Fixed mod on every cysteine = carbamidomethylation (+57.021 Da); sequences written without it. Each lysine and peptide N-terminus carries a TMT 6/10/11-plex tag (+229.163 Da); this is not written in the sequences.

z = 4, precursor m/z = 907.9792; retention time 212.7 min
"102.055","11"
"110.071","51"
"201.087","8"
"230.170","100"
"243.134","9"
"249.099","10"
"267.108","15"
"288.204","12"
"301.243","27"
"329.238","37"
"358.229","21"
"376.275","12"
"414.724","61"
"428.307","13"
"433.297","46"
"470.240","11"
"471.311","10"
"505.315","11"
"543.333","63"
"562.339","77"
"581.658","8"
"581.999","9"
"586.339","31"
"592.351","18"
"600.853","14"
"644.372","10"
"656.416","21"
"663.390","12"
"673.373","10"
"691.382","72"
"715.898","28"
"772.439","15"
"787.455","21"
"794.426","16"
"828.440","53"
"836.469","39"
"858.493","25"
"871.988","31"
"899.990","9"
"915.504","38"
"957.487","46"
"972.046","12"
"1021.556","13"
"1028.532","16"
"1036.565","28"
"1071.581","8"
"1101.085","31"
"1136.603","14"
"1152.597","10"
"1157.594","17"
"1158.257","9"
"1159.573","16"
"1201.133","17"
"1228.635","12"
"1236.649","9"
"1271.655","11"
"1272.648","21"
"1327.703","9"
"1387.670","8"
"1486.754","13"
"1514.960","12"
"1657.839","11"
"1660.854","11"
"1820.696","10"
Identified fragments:
376.28 y1 +K
433.30 y2 +G
562.34 y3 +E
691.38 y4 +E
828.44 y5 +H
414.72 y5(2+)
957.49 y6 +E
1157.59 y8 +SL
1228.64 y9 +A
358.23 b1 +Q
471.31 b2 +I
586.34 b3 +D
600.85 b6(2+) +QEK
644.37 b7(2+) +S
715.90 b8(2+) +E(+14.02)
772.44 b9(2+) +L
836.47 b10(2+) +Q
871.99 b11(2+) +A
915.50 b12(2+) +S
972.05 b13(2+) +L
1036.57 b14(2+) +E
1101.09 b15(2+) +E
1136.60 b16(2+) +A
1201.13 b17(2+) +E
1236.65 b18(2+) +A
673.37 y4-H2O
470.24 y6-H2O(2+)
1271.66 b19-NH3(2+)
1327.70 b20-H2O(2+)
201.09 EA internal
243.13 LE internal
249.10 EH-H2O internal
267.11 EH internal
102.06 immonium E
110.07 immonium H
230.17 intact tag
Matches:
1. QIDQEKSE(+14.02)LQASLEEAEASLEHEEGK [0.85]
Molecular formula: C146[13C]12H257N36[15N]3O57
Theoretical neutral mass: 3627.8724 Da
Precursor mass error: +4.2 ppm
Matched intensity: 68%
Backbone bonds with an ion: 22 of 25
From protein: Myosin-4 (Myh4, Q5SX39)
Residues: 1536-1561
Taxon: Mus musculus
Neutral mass: 3627.888 Da

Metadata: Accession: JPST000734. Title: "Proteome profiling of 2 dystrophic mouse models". Sample: Mus musculus. Sample details: strain: C57BL/6 background; material: tibialis anterior muscle; health: mixed: healthy and Duchenne muscular dystrophy models; time: 16 weeks of age; multiplexed genotypes: wild type, mdx, mdx52 (3 mice each). Proteins were subjected to digestion with trypsin. Run on Q Exactive, fragmented with HCD.